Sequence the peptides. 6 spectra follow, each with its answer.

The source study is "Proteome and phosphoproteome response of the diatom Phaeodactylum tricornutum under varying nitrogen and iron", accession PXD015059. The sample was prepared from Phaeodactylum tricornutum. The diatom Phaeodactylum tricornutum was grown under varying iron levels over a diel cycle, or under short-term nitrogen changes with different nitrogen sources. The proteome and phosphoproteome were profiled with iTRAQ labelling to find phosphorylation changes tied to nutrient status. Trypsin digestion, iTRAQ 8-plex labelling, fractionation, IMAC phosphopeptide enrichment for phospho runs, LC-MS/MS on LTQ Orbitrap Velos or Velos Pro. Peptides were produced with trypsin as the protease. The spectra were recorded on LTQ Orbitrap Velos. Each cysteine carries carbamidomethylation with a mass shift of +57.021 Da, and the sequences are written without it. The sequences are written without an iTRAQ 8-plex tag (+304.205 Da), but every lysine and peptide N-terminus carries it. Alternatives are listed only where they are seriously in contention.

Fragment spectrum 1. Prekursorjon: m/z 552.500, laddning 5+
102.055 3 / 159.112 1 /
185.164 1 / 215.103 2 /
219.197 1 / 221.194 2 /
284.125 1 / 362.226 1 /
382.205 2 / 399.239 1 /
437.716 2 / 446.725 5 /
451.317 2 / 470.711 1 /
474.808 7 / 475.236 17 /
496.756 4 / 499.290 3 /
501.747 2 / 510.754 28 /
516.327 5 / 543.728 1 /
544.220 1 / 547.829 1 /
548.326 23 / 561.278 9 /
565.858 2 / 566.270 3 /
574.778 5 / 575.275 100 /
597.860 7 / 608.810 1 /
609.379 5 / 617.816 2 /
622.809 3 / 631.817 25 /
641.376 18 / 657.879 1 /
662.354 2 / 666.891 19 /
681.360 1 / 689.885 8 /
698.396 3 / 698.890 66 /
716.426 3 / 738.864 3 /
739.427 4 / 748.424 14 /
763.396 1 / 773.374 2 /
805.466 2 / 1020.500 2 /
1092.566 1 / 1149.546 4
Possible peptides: {"GHYTEGAELVDSVM(ox)EVIRK picked at isotope +1": "99%"}
Chemical formula: C106[13C]14H197N31[15N]2O38S; Bonds covered: 14 of 18
Peak annotations: 575.275 [b8++] | 698.890 [y9++] | 510.754 [b7++] | 631.817 [b9++] | 548.326 [y6++] | 666.891 [y9-CH4SO++] | 641.376 [y8++] | 475.236 [b6++] | 748.424 [y10++] | 689.885 [y9-H2O++] | 474.808 [y5++] | 597.860 [y7++] | 516.327 [y6-CH4SO++] | 446.725 [b5++] | 609.379 [y8-CH4SO++] | 1149.546 [b8] | 499.290 [b2] | 566.270 [b8-H2O++] | 102.055 [immonium E] | 738.864 [b11++] | 716.426 [y10-CH4SO++] | 622.809 [b9-H2O++] | 501.747 [b7-H2O++] | 662.354 [b3] | 382.205 [b4++] | 451.317 [y1] | 773.374 [b12-H2O++] | 565.858 [y7-CH4SO++] | 215.103 [internal VD] | 437.716 [b5-H2O++] | 1020.500 [b7] | 763.396 [b4]

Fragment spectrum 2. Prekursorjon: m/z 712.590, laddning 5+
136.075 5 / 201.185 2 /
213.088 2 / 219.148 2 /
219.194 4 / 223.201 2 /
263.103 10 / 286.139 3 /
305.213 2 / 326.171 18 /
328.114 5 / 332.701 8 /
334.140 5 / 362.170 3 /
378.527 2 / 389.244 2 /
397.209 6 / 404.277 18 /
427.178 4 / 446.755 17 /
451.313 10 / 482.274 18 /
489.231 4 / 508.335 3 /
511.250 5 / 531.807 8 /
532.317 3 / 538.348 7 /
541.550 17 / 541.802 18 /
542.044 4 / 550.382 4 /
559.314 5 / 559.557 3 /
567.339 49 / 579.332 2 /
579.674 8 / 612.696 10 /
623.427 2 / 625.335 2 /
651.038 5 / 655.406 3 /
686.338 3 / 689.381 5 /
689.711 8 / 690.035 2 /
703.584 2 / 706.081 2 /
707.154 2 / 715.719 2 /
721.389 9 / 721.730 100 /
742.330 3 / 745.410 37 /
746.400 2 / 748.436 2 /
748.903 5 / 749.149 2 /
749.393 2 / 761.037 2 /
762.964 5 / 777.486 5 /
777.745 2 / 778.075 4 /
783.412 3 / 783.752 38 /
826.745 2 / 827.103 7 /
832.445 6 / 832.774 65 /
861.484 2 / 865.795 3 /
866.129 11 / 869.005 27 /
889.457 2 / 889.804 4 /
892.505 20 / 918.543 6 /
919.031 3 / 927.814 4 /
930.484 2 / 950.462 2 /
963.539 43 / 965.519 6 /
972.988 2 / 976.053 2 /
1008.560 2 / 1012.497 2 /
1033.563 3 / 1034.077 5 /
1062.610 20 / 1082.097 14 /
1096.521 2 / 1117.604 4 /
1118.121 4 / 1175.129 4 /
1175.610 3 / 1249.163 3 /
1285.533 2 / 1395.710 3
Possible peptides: {"VYPLDAVFDAPDDVPDEIKENKR picked at isotope +1": "99%"}
Chemical formula: C139[13C]21H253N38[15N]3O49; Bonds covered: 15 of 22
Peak annotations: 721.730 [y13+++] | 832.774 [y16+++] | 567.339 [b2] | 963.539 [b6] | 783.752 [y15+++] | 745.410 [y14+++] | 869.005 [y9++] | 1062.610 [b7] | 892.505 [b5] | 404.277 [b1] | 326.171 [internal PLD] | 1082.097 [y13++] | 866.129 [y17+++ isotope] | 612.696 [y10+++] | 263.103 [internal FD] | 579.674 [y9+++] | 689.711 [y12+++ isotope] | 397.209 [internal PLDA] | 965.519 [y20+++] | 918.543 [y10++] | 334.140 [internal FDA] | 762.964 [y7++] | 689.381 [y12+++] | 328.114 [internal PDD] | 777.486 [b4] | 651.038 [y11+++] | 136.075 [immonium Y] | 489.231 [internal YPLD] | 927.814 [y19+++] | 1117.604 [y14++] | 1175.129 [y15++] | 427.178 [internal PDDV] | 1033.563 [y12++] | 286.139 [internal DAV] | 362.170 [internal VFD] | 865.795 [y17+++] | 976.053 [y11++] | 213.088 [internal PD] | 305.213 [tag ion]

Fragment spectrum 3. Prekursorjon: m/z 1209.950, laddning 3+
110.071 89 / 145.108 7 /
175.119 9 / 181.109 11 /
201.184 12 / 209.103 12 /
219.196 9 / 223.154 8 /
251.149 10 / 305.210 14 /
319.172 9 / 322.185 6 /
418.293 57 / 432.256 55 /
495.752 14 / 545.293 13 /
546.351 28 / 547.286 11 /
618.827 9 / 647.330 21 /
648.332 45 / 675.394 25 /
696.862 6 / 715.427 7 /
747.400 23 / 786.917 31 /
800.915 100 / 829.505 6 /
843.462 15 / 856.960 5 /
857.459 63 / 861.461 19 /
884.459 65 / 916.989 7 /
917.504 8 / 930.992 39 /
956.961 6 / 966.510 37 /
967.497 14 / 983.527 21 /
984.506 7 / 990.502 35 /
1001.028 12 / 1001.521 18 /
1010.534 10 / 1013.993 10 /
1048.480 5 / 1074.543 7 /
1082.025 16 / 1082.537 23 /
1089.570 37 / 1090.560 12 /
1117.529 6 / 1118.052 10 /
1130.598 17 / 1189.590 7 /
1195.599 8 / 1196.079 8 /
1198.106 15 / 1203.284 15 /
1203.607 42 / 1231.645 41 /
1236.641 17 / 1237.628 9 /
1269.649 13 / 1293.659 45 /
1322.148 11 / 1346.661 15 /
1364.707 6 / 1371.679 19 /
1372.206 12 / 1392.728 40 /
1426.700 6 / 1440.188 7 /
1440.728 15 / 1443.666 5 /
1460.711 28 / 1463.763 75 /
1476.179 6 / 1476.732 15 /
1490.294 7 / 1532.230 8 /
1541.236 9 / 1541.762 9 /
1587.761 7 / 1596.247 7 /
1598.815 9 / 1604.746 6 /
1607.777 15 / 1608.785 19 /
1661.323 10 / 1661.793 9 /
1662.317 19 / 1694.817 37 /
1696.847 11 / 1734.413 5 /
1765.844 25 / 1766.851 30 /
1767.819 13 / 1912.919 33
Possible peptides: {"LQEGEEVFGVAHLFASFNDTFVHVTDLSGR picked at isotope +2": "99%"}
Chemical formula: C157[13C]7H245N42[15N]O50; Bonds covered: 27 of 29
Peak annotations: 800.915 [b12++] | 110.071 [immonium H] | 1463.763 [b11] | 884.459 [y8] | 857.459 [b13++] | 418.293 [b1] | 432.256 [y4] | 648.332 [y6] | 1293.659 [b9] | 1203.607 [parent-NH3+++] | 1231.645 [y11] | 1392.728 [b10] | 930.992 [b14++] | 966.510 [b15++] | 1694.817 [y15] | 1089.570 [b7] | 990.502 [b6] | 1912.919 [y17] | 1766.851 [y16 isotope] | 1460.711 [y13] | 546.351 [b2] | 1765.844 [y16] | 675.394 [b3] | 747.400 [y7] | 983.527 [y9] | 861.461 [b5] | 1608.785 [y14 isotope] | 1371.679 [b22++] | 1001.521 [b16-NH3++] | 1130.598 [y10] | 1236.641 [b8] | 1082.025 [y19++] | 1607.777 [y14] | 1346.661 [y12] | 1203.284 [parent-H2O+++] | 1198.106 [b19++] | 305.210 [tag ion] | 209.103 [internal AH] | 1001.028 [b16-H2O++] | 1322.148 [b21++] | 547.286 [y5] | 181.109 [internal AH-CO] | 251.149 [internal HL] | 175.119 [y1] | 319.172 [y3] | 223.154 [internal HL-CO] | 1195.599 [y22++] | 1532.230 [y28-NH3++] | 1596.247 [y29-NH3++] | 1074.543 [b17-H2O++] | 1189.590 [b19-NH3++] | 956.961 [y17++] | 322.185 [internal AHL] | 1443.666 [y13-NH3]

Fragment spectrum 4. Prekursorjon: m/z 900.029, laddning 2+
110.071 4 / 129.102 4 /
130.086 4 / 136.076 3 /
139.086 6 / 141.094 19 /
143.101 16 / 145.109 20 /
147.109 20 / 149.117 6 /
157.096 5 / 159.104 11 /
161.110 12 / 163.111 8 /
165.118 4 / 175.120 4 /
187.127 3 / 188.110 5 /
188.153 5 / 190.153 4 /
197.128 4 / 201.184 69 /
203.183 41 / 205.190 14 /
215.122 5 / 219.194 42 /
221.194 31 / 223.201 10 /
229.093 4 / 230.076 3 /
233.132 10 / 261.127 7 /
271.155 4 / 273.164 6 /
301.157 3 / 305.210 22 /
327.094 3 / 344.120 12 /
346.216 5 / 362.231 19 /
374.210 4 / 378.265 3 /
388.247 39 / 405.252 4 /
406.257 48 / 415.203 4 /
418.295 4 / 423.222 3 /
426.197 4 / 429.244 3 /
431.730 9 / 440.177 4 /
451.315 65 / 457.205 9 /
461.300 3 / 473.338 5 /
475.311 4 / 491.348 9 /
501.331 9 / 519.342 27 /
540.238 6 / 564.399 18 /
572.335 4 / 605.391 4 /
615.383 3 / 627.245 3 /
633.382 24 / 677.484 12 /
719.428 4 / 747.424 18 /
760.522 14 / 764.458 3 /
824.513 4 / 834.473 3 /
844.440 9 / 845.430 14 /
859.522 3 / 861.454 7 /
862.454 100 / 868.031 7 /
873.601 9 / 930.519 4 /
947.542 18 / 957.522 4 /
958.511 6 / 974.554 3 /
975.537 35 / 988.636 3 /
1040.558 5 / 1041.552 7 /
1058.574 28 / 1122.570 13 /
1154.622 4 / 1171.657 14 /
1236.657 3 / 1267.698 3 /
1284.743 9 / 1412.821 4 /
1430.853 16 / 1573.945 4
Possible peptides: {"TLNNDIM(ox)LIK": "99%"}
Chemical formula: C65[13C]14H139N19[15N]2O23S; Bonds covered: 9 of 9
Peak annotations: 862.454 [b5] | 451.315 [y1] | 406.257 [b1] | 975.537 [b6] | 1058.574 [b7-CH4SO] | 519.342 [b2] | 633.382 [b3] | 305.210 [tag ion] | 747.424 [b4] | 564.399 [y2] | 947.542 [a6] | 760.522 [y4-CH4SO] | 845.430 [b5-NH3] | 1171.657 [b8-CH4SO] | 1122.570 [b7] | 677.484 [y3] | 344.120 [internal NND] | 844.440 [b5-H2O] | 491.348 [a2] | 1284.743 [b9-CH4SO] | 501.331 [b2-H2O] | 457.205 [internal LNND] | 873.601 [y5-CH4SO] | 868.031 [parent-CH4SO++] | 958.511 [b6-NH3] | 957.522 [b6-H2O] | 719.428 [a4] | 374.210 [internal IM(ox)L] | 824.513 [y4] | 605.391 [a3] | 378.265 [a1]

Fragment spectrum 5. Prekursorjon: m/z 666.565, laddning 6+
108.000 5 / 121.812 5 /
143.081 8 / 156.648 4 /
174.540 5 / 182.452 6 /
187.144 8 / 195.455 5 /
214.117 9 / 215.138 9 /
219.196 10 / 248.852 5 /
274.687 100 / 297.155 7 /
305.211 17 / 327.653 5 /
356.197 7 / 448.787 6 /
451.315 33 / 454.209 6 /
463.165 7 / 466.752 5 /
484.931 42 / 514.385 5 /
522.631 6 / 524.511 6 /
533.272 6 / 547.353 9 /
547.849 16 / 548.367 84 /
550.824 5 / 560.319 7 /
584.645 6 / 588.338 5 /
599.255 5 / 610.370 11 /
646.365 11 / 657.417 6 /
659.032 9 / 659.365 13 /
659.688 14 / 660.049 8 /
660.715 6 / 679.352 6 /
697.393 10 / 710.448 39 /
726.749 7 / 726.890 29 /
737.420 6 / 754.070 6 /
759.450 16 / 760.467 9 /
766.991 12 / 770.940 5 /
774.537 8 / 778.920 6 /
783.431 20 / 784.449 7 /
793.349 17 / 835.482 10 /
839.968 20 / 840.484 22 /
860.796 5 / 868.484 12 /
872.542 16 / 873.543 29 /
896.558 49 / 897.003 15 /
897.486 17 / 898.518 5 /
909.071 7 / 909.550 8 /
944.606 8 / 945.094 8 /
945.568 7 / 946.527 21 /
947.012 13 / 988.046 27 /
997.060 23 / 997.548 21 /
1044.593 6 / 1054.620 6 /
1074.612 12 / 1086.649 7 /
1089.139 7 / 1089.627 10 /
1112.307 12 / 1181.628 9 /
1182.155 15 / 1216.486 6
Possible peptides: {"N(deam)DEELNKLLGGVTIAAGGVLPNIHAILLPK picked at isotope +1": "85%"}
Chemical formula: C160[13C]21H306N45[15N]3O51; Bonds covered: 15 of 29
Peak annotations: 274.687 [y2++] | 548.367 [y2] | 710.448 [y10++] | 451.315 [y1] | 726.890 [b7++] | 873.543 [y14++] | 988.046 [b13-H2O++] | 997.060 [b13++] | 946.527 [b12++] | 783.431 [b8++] | 839.968 [b9++] | 793.349 [b4] | 305.211 [tag ion] | 897.003 [b11++] | 868.484 [b10++] | 766.991 [y11++] | 646.365 [internal PNIHAI] | 215.138 [internal TI] | 214.117 [internal GGV] | 143.081 [internal AA] | 187.144 [internal TI-CO] | 774.537 [y4] | 909.071 [y15++] | 1044.593 [b14-H2O++]

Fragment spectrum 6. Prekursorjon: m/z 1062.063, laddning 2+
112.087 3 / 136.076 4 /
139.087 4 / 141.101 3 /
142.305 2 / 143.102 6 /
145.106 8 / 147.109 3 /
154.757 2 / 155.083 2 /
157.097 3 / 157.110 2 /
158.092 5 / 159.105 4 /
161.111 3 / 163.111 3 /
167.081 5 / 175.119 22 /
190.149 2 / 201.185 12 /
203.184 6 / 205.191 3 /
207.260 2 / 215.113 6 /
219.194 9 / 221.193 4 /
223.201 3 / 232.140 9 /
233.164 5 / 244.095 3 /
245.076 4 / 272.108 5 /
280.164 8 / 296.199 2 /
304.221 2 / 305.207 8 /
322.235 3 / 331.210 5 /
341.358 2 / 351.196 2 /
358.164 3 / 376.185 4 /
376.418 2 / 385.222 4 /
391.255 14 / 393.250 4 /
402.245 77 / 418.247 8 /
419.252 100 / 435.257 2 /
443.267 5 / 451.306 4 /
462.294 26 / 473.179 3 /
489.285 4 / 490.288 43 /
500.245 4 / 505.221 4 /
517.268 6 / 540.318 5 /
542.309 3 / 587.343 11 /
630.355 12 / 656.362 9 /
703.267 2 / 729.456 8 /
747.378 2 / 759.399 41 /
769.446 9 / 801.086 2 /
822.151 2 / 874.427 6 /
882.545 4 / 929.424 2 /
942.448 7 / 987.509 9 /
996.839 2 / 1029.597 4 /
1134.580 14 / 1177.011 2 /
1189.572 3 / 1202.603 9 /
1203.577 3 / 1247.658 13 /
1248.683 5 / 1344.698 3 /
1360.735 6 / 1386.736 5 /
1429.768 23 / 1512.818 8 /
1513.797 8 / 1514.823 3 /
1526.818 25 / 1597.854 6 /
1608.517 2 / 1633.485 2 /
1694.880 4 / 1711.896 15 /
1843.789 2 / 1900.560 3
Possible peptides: {"NTPCIVFIDEIDAVGR": "98%"}
Chemical formula: C86[13C]7H151N24[15N]O29S; Bonds covered: 11 of 15
Peak annotations: 419.252 [b1] | 402.245 [y4] | 759.399 [y7] | 175.119 [y1] | 391.255 [a1] | 1134.580 [y10] | 630.355 [y6] | 987.509 [y9] | 232.140 [y2] | 517.268 [y5] | 215.113 [y2-NH3] | 874.427 [y8] | 331.210 [y3] | 158.092 [y1-NH3] | 385.222 [y4-NH3] | 500.245 [y5-NH3] | 376.185 [internal FID] | 245.076 [internal DE] | 112.087 [immonium R-NH3] | 157.097 [internal VG] | 157.110 [y1-H2O]